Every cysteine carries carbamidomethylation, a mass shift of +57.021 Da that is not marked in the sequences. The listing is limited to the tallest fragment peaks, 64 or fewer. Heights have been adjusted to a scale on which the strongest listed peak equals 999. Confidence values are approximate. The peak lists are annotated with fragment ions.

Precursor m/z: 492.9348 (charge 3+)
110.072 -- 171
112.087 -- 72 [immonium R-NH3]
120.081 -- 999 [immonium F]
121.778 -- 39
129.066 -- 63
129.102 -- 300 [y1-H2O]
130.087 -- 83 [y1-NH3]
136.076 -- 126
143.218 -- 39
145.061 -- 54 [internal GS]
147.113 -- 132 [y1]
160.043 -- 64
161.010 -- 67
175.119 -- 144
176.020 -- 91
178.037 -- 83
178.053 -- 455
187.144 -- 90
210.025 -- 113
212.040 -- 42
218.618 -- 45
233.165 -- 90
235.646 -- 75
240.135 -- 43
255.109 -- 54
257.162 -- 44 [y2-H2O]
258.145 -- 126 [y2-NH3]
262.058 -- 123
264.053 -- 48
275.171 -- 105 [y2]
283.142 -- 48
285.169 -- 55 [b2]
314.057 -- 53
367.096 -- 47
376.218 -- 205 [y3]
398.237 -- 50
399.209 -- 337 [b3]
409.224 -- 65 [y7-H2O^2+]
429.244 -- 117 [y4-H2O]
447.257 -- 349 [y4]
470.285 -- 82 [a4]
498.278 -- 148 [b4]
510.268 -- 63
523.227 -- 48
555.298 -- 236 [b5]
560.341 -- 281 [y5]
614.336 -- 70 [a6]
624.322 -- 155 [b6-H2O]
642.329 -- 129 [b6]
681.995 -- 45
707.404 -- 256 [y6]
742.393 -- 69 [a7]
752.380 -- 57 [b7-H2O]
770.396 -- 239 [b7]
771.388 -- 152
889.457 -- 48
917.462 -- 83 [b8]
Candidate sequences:
1. RQNVGSQFLATQK 0.99
Modified residues: none
Elemental formula: C63H105N21O20
Calculated monoisotopic mass: 1475.7845 Da
Precursor error: -1.3 ppm
Cleavages seen: 11 of 12
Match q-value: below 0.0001
Neutral mass: 1475.783 Da

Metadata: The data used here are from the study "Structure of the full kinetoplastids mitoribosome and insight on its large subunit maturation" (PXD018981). Species in the dataset: Leishmania tarentolae and Trypanosoma cruzi cruzi. Digestion was done with trypsin. Recorded with HCD fragmentation (instrument: Q Exactive).